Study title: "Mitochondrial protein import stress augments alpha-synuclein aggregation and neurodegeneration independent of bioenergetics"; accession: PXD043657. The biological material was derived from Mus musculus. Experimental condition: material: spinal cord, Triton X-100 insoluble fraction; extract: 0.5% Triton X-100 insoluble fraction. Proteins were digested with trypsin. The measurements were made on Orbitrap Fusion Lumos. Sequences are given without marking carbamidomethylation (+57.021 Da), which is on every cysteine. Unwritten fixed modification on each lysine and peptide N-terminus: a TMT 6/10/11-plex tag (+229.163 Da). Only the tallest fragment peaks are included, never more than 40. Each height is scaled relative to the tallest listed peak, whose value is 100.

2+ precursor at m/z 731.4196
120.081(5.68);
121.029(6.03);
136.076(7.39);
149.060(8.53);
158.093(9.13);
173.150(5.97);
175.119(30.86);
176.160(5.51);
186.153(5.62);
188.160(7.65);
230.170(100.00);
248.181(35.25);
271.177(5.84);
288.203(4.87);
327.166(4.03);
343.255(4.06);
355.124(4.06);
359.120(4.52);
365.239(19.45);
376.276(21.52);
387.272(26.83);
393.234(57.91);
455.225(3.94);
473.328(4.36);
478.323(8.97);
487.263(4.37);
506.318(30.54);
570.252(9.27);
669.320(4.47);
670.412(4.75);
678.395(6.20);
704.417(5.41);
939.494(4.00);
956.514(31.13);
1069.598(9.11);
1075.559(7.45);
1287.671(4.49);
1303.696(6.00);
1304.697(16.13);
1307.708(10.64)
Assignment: YIPTQQDVLR
How sure: moderate
Runners-up: YLPTQQDVLR [very low]
The I/L forms fit the peaks equally well.
Measured neutral mass: 1460.825 Da
What each peak is (first sequence):
120.081(5.68) unknown;
121.029(6.03) unknown;
136.076(7.39) immonium Y;
149.060(8.53) unknown;
158.093(9.13) y1-NH3;
173.150(5.97) unknown;
175.119(30.86) y1;
176.160(5.51) unknown;
186.153(5.62) unknown;
188.160(7.65) unknown;
230.170(100.00) tag ion;
248.181(35.25) unknown;
271.177(5.84) y2-NH3;
288.203(4.87) y2;
327.166(4.03) internal PTQ;
343.255(4.06) unknown;
355.124(4.06) unknown;
359.120(4.52) unknown;
365.239(19.45) a1;
376.276(21.52) unknown;
387.272(26.83) y3;
393.234(57.91) b1;
455.225(3.94) internal PTQQ;
473.328(4.36) unknown;
478.323(8.97) a2;
487.263(4.37) unknown;
506.318(30.54) b2;
570.252(9.27) internal PTQQD;
669.320(4.47) internal PTQQDV;
670.412(4.75) unknown;
678.395(6.20) unknown;
704.417(5.41) b4;
939.494(4.00) y8-NH3;
956.514(31.13) y8;
1069.598(9.11) y9;
1075.559(7.45) b7;
1287.671(4.49) unknown;
1303.696(6.00) unknown;
1304.697(16.13) unknown;
1307.708(10.64) unknown